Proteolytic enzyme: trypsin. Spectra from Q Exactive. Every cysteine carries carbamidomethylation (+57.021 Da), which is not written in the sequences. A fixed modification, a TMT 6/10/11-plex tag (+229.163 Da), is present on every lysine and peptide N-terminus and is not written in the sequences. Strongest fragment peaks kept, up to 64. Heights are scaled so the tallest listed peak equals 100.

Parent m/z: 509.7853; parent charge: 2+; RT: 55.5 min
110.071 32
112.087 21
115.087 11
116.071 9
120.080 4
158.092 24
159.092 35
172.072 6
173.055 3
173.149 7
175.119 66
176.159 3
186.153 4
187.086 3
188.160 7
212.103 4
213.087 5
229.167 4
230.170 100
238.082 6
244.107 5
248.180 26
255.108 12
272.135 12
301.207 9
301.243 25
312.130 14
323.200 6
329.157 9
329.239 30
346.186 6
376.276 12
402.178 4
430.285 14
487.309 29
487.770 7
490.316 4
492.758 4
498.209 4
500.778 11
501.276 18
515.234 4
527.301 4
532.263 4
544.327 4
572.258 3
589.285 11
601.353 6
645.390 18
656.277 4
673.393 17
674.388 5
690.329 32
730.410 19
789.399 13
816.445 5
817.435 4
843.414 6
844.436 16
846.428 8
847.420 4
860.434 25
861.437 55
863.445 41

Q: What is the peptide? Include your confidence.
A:
#1 VTGWGNR (0.99)

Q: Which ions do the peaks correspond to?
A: 112.087 = R-NH3 immonium | 158.092 = y1-NH3 | 159.092 = W immonium | 172.072 = internal GN | 175.119 = y1 | 230.170 = intact tag | 244.107 = internal GW | 272.135 = y2-NH3 | 301.243 = a1 | 329.157 = y3-NH3 | 329.239 = b1 | 346.186 = y3 | 402.178 = internal TGWG | 430.285 = b2 | 487.309 = b3 | 500.778 = parent-H2O++ | 501.276 = parent-NH3++ | 515.234 = y4-NH3 | 532.263 = y4 | 572.258 = y5-NH3 | 589.285 = y5 | 645.390 = a4 | 673.393 = b4 | 690.329 = y6 | 730.410 = b5

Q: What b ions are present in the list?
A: b1, b2, b3, b4 and b5.